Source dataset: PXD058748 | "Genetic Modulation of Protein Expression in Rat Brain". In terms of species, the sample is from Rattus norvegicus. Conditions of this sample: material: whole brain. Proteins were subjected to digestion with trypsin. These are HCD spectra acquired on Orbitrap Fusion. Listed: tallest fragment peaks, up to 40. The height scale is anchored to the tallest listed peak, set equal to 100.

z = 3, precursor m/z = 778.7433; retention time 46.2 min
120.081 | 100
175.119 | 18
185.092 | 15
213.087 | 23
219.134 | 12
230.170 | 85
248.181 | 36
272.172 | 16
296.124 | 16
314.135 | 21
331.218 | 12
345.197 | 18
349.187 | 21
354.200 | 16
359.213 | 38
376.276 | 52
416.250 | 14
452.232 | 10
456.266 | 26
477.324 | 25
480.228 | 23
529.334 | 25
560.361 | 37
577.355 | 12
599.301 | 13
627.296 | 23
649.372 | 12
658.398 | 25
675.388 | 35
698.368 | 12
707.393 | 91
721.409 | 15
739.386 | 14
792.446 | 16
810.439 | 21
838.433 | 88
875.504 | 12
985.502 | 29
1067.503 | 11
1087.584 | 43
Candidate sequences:
  [TMT6plex]-EPPPGMFVVPDTVDM[Oxidation]TK[TMT6plex] | high, 99%
Modified residues: a TMT 6/10/11-plex tag on the N-terminus, oxidation on M15 and a TMT 6/10/11-plex tag on K17; Molecular formula: C99[13C]8H170N20[15N]2O31S2; Theoretical neutral mass: 2333.2053 Da; Cleavages seen: 8 of 16; From protein: Ubiquitin-conjugating enzyme E2 Z (Ube2z, Q3B7D1); Protein positions: 116-132; Neutral mass: 2333.208 Da
Assignments:
ion	m/z
imm F	120.081
b5	707.393
b6	838.433
whole tag	230.170
y1	376.276
y8-CH4SO	1087.584
b1	359.213
y3-CH4SO	560.361
y4-CH4SO	675.388
b7	985.502
b2	456.266
y2	477.324
internal PPPGM	480.228
internal PPPGMF	627.296
internal PD	213.087
a6	810.439
internal PDT	314.135
internal PPPG	349.187
internal PDT-H2O	296.124
internal PD-CO	185.092
y4	739.386
a1	331.218
y6-CH4SO	875.504